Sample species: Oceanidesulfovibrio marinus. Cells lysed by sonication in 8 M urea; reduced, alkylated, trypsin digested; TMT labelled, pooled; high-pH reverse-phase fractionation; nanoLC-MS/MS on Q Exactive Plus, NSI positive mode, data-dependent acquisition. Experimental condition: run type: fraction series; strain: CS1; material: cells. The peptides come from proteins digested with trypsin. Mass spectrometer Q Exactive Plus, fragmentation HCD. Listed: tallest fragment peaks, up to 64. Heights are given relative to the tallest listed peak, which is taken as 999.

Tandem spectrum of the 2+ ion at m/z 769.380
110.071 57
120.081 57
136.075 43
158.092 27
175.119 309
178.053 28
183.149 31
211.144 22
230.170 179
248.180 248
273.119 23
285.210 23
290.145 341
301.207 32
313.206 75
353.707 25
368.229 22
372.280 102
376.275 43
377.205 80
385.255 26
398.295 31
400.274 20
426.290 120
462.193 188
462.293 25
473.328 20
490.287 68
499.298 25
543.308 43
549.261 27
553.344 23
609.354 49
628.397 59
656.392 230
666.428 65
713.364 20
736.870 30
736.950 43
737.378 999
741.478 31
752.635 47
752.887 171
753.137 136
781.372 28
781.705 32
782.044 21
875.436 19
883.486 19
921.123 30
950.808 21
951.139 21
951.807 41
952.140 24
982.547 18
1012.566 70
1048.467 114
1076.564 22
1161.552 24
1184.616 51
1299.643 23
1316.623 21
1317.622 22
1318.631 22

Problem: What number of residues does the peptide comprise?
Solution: 11 residues.

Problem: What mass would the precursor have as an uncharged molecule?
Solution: 1536.745 Da, calculated as (m/z − 1.00728) × 2.

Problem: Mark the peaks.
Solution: y1 175.119 | y2 290.145 | y4 462.193 | y9 1048.467 | y10 1161.552 | b1 377.205 | b2 490.287 | b7 1076.564 | y1-NH3 158.092 | y2-NH3 273.119 | b2-CH4SO 426.290 | b7-CH4SO 1012.566 | b9-CH4SO 1184.616 | b10-CH4SO 1299.643 | a2 462.293 | precursor-CH4SO^2+ 737.378 | imm. F 120.081 | tag ion 230.170

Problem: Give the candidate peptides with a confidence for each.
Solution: [TMT6plex]-M[Oxidation]IPFNLDGDDR, probability 99%

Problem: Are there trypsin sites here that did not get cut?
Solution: The peptide contains none.

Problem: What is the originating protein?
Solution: VCBS repeat-containing protein (E8L03_15220, A0ABX6NKH0), residues 451 to 461 (not unique: other genes encoding it, 1).

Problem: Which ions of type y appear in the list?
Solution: y1, y2, y4, y9 and y10.

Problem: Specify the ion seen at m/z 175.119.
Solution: The identity of the m/z 175.119 peak is y1: the last residue (R), charge 1+.